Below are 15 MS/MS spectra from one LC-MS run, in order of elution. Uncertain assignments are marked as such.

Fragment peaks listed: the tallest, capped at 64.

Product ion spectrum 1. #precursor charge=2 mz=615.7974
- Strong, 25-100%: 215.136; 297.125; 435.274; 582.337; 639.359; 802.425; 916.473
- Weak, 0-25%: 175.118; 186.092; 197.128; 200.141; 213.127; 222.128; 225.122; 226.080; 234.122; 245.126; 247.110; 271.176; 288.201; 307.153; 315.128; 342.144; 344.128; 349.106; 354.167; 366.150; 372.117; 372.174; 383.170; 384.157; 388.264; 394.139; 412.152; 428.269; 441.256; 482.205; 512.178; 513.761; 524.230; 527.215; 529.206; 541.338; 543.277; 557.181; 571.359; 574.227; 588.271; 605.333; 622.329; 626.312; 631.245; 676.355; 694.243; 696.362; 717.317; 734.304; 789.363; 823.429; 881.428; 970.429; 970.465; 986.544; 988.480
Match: EGQNYGFFLR
Match confidence: near certain
Other candidates: none in contention
Fragment assignments: 175.118 y1, 271.176 y2-NH3, 288.201 y2, 315.128 b3, 412.152 b4-NH3, 435.274 y3, 482.205 int. NYGF, 574.227 b5-H2O, 582.337 y4, 622.329 y5-NH3, 631.245 b6-H2O, 639.359 y5, 802.425 y6, 916.473 y7

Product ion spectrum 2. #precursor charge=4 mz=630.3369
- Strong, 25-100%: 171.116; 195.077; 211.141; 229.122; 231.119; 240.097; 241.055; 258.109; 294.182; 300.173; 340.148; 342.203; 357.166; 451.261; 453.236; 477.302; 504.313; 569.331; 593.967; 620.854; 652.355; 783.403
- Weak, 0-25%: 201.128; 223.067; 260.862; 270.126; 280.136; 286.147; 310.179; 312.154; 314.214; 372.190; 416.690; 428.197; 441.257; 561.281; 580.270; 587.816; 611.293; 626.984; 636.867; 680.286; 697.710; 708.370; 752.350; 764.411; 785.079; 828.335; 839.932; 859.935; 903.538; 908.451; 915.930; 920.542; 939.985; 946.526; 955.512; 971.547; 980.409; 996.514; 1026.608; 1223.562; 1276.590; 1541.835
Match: AVQEVLVTHGEDTADRPPVPIFK
Match confidence: very likely
Other candidates: none in contention
Fragment assignments: 171.116 b2, 294.182 y2, 342.203 int. EVL, 451.261 int. LVTH, 477.302 y8²⁺, 504.313 y4, 593.967 y16³⁺, 620.854 y11²⁺, 626.984 y17³⁺, 697.710 y19³⁺, 783.403 y21³⁺, 839.932 y15²⁺, 939.985 y17²⁺, 996.514 y18²⁺

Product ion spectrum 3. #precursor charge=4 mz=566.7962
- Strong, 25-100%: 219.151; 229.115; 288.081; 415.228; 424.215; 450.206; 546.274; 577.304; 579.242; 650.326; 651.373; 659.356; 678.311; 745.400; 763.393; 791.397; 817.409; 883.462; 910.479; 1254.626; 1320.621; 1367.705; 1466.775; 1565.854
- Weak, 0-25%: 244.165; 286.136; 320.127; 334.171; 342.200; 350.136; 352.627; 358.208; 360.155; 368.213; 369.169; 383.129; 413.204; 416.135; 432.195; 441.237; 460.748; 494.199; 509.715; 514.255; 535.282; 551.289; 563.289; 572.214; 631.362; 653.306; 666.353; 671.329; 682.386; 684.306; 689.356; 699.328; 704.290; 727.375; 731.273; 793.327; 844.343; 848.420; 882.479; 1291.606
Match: GLDGDQLVVLTESPFRPHQR
Match confidence: very likely
Other candidates: none in contention
Fragment assignments: 286.136 b3, 288.081 int. DGD, 460.748 y7-NH3²⁺, 577.304 y9²⁺, 671.329 a7, 699.328 b7, 763.393 int. PFRPHQ, 1254.626 y10, 1367.705 y11, 1466.775 y12, 1565.854 y13

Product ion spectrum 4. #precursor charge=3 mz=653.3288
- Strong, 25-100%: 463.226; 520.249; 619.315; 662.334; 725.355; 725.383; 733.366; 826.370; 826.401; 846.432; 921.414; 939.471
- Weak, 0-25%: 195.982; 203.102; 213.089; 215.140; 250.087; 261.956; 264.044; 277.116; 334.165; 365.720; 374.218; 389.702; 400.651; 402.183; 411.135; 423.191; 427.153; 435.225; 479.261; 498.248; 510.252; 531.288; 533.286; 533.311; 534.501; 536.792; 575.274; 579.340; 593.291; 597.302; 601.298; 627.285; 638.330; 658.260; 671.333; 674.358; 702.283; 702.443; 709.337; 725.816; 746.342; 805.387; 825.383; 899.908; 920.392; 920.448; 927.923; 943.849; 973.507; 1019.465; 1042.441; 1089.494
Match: GHEVPVWDVLTSNYVSR
Match confidence: near certain
Other candidates: none in contention
Fragment assignments: 423.191 b4, 463.226 int. HEVP, 510.252 b9²⁺, 520.249 b5, 597.302 int. PVWDV, 601.298 b6-H2O, 619.315 b6, 638.330 y5, 709.337 b13-NH3²⁺, 725.355 y6, 805.387 b7, 826.401 y7, 939.471 y8

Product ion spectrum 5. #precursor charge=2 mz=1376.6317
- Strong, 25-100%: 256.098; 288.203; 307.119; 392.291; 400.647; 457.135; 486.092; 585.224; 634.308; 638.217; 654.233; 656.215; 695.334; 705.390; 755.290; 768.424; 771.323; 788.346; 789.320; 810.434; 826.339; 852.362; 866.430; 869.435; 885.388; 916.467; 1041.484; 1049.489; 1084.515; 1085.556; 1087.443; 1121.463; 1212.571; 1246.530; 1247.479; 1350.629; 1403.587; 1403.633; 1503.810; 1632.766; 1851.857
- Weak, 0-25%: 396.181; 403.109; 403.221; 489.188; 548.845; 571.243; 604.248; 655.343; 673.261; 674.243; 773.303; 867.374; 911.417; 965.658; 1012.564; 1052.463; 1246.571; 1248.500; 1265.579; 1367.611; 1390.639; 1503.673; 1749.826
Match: NASTDNSVITVFTGVGDYYSSGNDLR
Match confidence: very likely
Other candidates: none in contention
Fragment assignments: 288.203 y2, 489.188 b5, 585.224 b6-H2O, 771.323 b8-H2O, 885.388 b9-NH3, 911.417 y8, 1084.515 b11-H2O, 1246.530 y11, 1350.629 b13, 1367.611 p-H2O²⁺, 1390.639 b14-NH3, 1503.673 y14, 1749.826 y16

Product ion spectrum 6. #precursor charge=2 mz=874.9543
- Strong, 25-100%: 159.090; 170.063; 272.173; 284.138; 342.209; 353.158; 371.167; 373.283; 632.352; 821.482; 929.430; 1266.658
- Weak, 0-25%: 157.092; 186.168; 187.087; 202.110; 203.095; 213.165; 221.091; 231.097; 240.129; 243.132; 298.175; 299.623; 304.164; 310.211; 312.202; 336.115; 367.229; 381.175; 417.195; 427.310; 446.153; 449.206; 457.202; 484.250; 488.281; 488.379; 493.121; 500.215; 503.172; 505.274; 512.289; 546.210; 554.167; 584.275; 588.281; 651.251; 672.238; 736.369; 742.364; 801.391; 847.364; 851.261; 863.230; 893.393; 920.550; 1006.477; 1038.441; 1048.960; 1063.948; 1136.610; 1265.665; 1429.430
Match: SPWIETDVGYDILIK
Match confidence: very likely
Other candidates: none in contention
Fragment assignments: 159.090 W immonium, 353.158 b3-H2O, 371.167 b3, 373.283 y3, 449.206 int. GYDI, 484.250 b4, 821.482 y7, 920.550 y8, 1136.610 y10, 1265.665 y11

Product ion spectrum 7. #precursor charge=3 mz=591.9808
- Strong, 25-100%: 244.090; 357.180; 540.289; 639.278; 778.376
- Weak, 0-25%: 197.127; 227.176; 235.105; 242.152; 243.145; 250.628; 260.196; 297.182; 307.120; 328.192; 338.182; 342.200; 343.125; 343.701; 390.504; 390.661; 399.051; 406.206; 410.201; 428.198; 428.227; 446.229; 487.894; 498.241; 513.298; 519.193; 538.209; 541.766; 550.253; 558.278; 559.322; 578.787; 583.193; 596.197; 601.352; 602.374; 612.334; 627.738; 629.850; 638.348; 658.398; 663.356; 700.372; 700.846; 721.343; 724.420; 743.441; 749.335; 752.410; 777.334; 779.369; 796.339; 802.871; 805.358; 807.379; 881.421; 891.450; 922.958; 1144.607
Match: DQLALAIGTLGENMSLK
Match confidence: very likely
Other candidates: none in contention
Fragment assignments: 244.090 b2, 260.196 y2, 357.180 b3, 410.201 b4-H2O, 446.229 y8²⁺, 612.334 b6, 700.372 y14-H2O²⁺, 721.343 y6, 778.376 y7, 891.450 y8, 1144.607 y11-H2O

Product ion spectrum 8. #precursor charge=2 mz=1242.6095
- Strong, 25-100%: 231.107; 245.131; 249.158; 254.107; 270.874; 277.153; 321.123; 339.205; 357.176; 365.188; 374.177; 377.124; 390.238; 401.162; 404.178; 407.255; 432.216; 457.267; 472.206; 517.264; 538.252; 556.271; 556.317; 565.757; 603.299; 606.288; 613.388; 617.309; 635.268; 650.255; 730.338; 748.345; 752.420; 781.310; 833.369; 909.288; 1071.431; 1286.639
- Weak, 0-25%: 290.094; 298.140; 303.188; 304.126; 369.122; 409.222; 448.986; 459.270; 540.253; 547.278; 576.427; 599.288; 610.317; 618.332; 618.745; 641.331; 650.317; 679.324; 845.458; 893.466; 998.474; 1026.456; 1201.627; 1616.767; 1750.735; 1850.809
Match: YILSDSSPVPEFPVAYLTSENR
Match confidence: toss-up
Other candidates: none in contention
Fragment assignments: 249.158 a2, 277.153 b2, 390.238 b3, 606.288 y5, 679.324 b6, 748.345 b7-H2O

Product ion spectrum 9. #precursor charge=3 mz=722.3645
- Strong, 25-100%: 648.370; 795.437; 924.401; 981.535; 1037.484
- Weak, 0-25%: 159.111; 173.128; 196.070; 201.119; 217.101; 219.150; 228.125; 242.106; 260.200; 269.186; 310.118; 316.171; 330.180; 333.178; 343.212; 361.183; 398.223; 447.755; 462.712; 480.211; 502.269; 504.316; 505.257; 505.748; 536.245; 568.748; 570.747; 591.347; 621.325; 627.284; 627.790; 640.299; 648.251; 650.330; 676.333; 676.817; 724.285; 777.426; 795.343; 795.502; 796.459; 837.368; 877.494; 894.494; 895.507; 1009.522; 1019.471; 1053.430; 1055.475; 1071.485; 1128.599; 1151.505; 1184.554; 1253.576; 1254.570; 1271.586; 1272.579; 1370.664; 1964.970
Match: TVIGDHGDELFSVFGSPFLK
Match confidence: toss-up
Other candidates: TVIGDHGDEIFSVFGSPFLK [long shot]
Fragment assignments for the leading candidate: 173.128 a2, 201.119 b2, 260.200 y2, 316.171 y6-NH3²⁺, 398.223 y7²⁺, 447.755 y8²⁺, 504.316 y4, 591.347 y5, 627.284 b12-H2O²⁺, 627.790 b12-H2O²⁺ isotope, 648.370 y6, 676.817 b13-H2O²⁺, 777.426 y7-H2O, 795.437 y7, 924.401 b9, 981.535 y9, 1019.471 b10-H2O, 1037.484 b10, 1128.599 y10, 1184.554 b11, 1253.576 b12-H2O, 1254.570 b12-H2O isotope, 1271.586 b12, 1272.579 b12 isotope, 1370.664 b13, 1964.970 y18

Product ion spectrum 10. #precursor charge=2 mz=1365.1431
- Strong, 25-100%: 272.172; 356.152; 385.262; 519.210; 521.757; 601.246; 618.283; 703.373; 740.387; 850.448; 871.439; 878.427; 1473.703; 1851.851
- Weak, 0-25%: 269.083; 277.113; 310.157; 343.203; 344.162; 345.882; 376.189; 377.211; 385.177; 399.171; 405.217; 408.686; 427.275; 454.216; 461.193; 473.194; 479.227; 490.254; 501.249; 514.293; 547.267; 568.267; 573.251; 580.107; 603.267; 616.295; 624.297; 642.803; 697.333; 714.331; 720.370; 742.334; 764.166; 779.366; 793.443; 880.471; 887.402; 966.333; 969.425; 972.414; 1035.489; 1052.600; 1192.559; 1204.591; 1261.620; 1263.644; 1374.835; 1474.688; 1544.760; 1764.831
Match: VNFEGALFSGYAPDGGLYMPEELPR
Match confidence: near certain
Other candidates: none in contention
Fragment assignments: 272.172 y2, 344.162 b3-NH3, 385.262 y3, 473.194 b4-NH3, 514.293 y4, 618.283 b6, 740.387 y6, 850.448 a8, 871.439 y7, 878.427 b8, 1204.591 y10, 1261.620 y11, 1473.703 y13, 1544.760 y14, 1764.831 y16, 1851.851 y17

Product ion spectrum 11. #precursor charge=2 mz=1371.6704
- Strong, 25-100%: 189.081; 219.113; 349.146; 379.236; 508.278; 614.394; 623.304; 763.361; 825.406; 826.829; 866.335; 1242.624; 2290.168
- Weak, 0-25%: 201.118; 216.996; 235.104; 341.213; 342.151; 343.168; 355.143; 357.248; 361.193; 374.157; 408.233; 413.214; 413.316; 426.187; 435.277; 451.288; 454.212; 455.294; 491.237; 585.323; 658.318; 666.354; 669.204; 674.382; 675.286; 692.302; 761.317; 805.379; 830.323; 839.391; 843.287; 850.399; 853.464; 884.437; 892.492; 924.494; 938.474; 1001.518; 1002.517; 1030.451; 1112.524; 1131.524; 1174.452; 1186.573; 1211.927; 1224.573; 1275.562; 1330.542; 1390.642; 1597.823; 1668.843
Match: FAYAPPALEDAPSVASGPPPFGLEWR
Match confidence: toss-up
Other candidates: none in contention
Fragment assignments: 219.113 b2, 361.193 y2, 585.323 y4-H2O, 1001.518 y8, 1002.517 y8 isotope, 1242.624 y11, 2290.168 y22

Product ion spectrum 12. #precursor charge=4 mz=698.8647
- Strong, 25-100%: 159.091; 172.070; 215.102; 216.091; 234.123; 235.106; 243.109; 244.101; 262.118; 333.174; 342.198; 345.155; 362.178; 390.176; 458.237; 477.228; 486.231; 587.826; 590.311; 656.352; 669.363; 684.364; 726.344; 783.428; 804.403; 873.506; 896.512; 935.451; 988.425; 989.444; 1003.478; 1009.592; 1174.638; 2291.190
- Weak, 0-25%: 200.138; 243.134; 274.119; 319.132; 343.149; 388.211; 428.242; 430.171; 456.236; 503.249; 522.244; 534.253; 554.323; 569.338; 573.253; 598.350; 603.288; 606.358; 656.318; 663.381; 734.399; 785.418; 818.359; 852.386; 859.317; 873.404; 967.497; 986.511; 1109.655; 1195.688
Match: AGNFIGWLHMDGANLSVLLVEHALSK
Match confidence: very likely
Other candidates: none in contention
Fragment assignments: 159.091 W immonium, 243.109 b3, 342.198 int. LVE, 362.178 a4, 390.176 b4, 486.231 b5-NH3, 503.249 b5, 598.350 y11²⁺, 684.364 y6, 783.428 y7, 896.512 y8, 967.497 y18²⁺, 1009.592 y9, 1195.688 y11

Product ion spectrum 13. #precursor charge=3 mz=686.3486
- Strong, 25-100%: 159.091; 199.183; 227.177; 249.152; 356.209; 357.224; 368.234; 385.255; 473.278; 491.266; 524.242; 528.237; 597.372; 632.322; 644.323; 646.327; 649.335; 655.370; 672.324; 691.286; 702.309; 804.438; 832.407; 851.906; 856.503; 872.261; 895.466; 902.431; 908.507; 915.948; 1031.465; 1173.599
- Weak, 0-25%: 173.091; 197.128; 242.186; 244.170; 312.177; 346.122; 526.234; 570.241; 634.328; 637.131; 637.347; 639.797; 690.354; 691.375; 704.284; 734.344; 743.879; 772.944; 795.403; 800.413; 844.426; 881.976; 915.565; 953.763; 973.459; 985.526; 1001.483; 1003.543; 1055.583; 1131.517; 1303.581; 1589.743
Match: LLELSEELVEAWWFHR
Match confidence: very likely
Other candidates: none in contention
Fragment assignments: 159.091 W immonium, 199.183 a2, 227.177 b2, 312.177 y2, 346.122 int. SEE, 902.431 y6, 915.948 y14²⁺, 1031.465 y7

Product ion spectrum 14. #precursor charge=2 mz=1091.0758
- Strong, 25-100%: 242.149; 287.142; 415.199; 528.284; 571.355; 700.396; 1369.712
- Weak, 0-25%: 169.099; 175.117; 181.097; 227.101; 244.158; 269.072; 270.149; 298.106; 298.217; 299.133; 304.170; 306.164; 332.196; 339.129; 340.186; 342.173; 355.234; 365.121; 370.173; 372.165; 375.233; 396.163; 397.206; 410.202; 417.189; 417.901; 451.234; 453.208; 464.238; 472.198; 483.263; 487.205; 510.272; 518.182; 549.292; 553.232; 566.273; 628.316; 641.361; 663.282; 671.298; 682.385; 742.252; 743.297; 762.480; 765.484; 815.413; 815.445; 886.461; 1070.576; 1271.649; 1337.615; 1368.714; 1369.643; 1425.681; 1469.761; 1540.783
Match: [+42.0106]-MLQLIATPSNALADEPVSIR
Match confidence: near certain
Other candidates: none in contention
Fragment assignments: 175.117 y1, 227.101 int. EP, 242.149 int. LQ, 287.142 b2, 299.133 int. PSN, 355.234 int. LQL, 370.173 int. PSNA, 375.233 y3, 415.199 b3, 510.272 b4-H2O, 528.284 b4, 571.355 y5, 641.361 b5, 682.385 y6-H2O, 700.396 y6, 815.413 y7, 886.461 y8, 1070.576 y10, 1271.649 y12, 1368.714 y13, 1369.712 y13 isotope, 1469.761 y14, 1540.783 y15

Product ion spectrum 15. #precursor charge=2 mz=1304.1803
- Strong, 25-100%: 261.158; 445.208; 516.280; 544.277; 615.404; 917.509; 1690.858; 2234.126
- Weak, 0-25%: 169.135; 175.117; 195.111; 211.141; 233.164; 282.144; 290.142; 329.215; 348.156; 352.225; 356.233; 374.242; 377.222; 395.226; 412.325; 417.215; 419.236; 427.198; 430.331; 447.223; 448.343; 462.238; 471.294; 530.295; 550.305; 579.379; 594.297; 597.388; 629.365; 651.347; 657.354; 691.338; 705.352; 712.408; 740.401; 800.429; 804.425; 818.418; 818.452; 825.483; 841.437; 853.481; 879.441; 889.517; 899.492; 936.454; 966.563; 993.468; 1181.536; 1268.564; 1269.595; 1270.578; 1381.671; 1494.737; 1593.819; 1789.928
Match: FILPPSYVPVILSGMGGPMTFIDR
Match confidence: near certain
Other candidates: none in contention
Fragment assignments: 175.117 y1, 195.111 int. PP, 211.141 int. LP, 233.164 a2, 261.158 b2, 282.144 int. PPS, 290.142 y2, 348.156 int. PSY, 356.233 b3-H2O, 374.242 b3, 395.226 int. LPPS, 445.208 int. PPSY, 447.223 int. PSYV, 471.294 b4, 544.277 int. PPSYV, 550.305 y4, 651.347 y5, 691.338 y13²⁺, 800.429 b7-H2O, 818.452 b7, 879.441 y7, 889.517 a8, 899.492 b8-H2O, 917.509 b8, 936.454 y8, 993.468 y9, 1181.536 y11, 1268.564 y12, 1381.671 y13, 1494.737 y14, 1593.819 y15, 1690.858 y16, 1789.928 y17, 2234.126 y21

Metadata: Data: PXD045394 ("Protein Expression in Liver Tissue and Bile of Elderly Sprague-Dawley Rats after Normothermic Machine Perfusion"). Source species: Rattus norvegicus. Conditions of this sample: strain: Sprague-Dawley; material: liver tissue. The peptides result from digestion with trypsin. These spectra were measured on impact II.